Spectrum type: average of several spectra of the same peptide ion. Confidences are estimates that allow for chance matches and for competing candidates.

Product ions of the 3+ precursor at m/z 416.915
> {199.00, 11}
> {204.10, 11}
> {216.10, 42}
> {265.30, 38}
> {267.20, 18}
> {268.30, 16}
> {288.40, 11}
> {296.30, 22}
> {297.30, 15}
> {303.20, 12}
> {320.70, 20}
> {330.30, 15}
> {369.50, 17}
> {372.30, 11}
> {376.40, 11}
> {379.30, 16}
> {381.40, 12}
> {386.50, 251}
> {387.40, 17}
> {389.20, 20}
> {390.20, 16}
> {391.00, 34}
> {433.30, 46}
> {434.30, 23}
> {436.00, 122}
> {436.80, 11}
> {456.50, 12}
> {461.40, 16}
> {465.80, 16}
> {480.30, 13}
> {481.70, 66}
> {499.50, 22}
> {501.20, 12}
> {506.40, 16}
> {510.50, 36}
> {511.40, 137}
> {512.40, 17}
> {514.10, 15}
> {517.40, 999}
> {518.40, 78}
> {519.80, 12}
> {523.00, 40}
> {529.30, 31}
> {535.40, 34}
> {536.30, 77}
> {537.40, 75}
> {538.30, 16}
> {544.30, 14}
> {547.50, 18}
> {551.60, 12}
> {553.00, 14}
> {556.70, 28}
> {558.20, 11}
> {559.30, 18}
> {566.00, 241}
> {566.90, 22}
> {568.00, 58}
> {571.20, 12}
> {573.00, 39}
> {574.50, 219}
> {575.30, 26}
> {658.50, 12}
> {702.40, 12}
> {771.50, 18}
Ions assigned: 216.10 = b2 | 265.30 = y4++ | 296.30 = b5++ | 386.50 = y6++ | 436.00 = y7++ | 511.40 = y4-H2O | 512.40 = y4-H2O isotope | 517.40 = y8++ | 529.30 = y4 | 574.50 = y9++
Peptide: TNYVLELLRK
Match probability: 99%
Also possible: -
Formula: C57H97N15O16 | Monoisotopic mass: 1247.7238 Da | Matched intensity: 56% | Bonds covered: 6 of 9 | Protein: Protein kinase domain-containing protein ppk32 (ppk32, Q9P7X5) | Position in protein: 71-80 | Protein's organism: Schizosaccharomyces pombe | Order not shown by the fragments: L7-K10

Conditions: The sample material stems from Schizosaccharomyces pombe. Fragment ions were generated by CID. Low-resolution MS/MS; allow 0.5 m/z on fragment masses.